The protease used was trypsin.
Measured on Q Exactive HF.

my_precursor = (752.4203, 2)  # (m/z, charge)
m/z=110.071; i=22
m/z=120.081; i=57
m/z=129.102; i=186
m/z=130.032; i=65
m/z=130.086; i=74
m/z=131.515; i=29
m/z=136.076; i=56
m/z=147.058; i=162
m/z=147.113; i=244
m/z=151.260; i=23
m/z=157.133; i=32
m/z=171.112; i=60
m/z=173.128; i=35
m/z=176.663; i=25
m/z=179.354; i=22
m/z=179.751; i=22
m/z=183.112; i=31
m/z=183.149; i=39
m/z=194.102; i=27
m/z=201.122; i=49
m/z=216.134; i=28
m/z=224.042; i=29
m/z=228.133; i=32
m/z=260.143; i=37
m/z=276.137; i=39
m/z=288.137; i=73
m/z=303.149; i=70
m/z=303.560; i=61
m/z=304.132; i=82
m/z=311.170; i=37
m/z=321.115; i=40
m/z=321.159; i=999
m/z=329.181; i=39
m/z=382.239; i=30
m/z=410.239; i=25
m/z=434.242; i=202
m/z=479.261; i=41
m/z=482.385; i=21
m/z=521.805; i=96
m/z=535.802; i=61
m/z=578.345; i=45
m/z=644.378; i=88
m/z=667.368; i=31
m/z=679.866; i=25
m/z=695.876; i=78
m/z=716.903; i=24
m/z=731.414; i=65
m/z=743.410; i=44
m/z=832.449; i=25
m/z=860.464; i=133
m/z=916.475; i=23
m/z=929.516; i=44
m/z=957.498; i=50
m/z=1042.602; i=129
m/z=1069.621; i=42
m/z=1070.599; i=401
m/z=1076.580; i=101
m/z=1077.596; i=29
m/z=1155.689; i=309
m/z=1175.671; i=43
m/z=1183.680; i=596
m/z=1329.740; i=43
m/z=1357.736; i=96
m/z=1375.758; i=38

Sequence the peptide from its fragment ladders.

With m/z 752.4203 and charge 2+, the precursor has a neutral mass of 1502.826 Da.

y ladder as read from the C-terminus, with water plus a proton (19.018) as the base:
y1 147.113: +128.095 = K
y2 321.159: +174.046 = C(+71.04)
y3 434.242: +113.083 = L/I
y5 644.378: +210.136 = possibly L/I + P
y7 929.516: +285.138 = possibly E + R, or V + W
y8 1076.580: +147.064 = F
Whole peptide (MH+) minus the last y ion: 427.25 = a gap of unknown composition

b fragments, read from the N-terminus, starting with one proton (1.007):
b2 171.112: +170.105 = possibly A + V, or G + L/I
b3 228.133: +57.021 = G
b4 329.181: +101.048 = T
b? 731.414: +402.233 = a gap of unknown composition
b? 860.464: +129.050 = E
b? 1070.599: +210.135 = possibly L/I + P
b? 1183.680: +113.081 = L/I
b? 1357.736: +174.056 = C(+71.04)
MH+ minus water minus the last b ion: 128.09 = K

Joining the ladders at b 329.181 and y 1076.580: 99.08 = V
Joining the ladders at b 731.414 and y 929.516: 156.09 = R

Sequence with mass gaps: <gap 170.105>GTVFRE<gap 210.135>LC(+71.04)K. Leu and Ile weigh the same, so both are written L.

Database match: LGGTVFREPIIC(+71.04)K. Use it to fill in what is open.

- LG: calculated 170.106, observed 170.105
- PI: calculated 210.137, observed 210.135
The peptide's calculated mass is 1502.828 Da.

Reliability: 0.99
Peak assignments: {"321.159": "y(2)", "1183.680": "b(11)", "1070.599": "b(10)", "1155.689": "a(11)", "147.113": "y(1)", "434.242": "y(3)", "129.102": "y(1)-H2O", "860.464": "b(8)", "1042.602": "a(10)", "1076.580": "y(8)", "1357.736": "b(12)", "644.378": "y(5)", "304.132": "y(2)-NH3", "695.876": "y(12) 2+", "130.086": "y(1)-NH3", "288.137": "IC(+71.04) internal", "303.149": "y(2)-H2O", "731.414": "b(7)", "535.802": "b(10) 2+", "171.112": "b(2)", "120.081": "immonium F", "201.122": "TV internal", "743.410": "parent-H2O 2+", "929.516": "y(7)", "1175.671": "y(9)", "1329.740": "a(12)", "479.261": "b(9) 2+", "329.181": "b(4)", "311.170": "b(4)-H2O", "260.143": "IC(+71.04)-CO internal", "173.128": "TV-CO internal", "228.133": "b(3)", "183.112": "TV-H2O internal", "667.368": "y(11) 2+", "410.239": "b(5)-H2O"}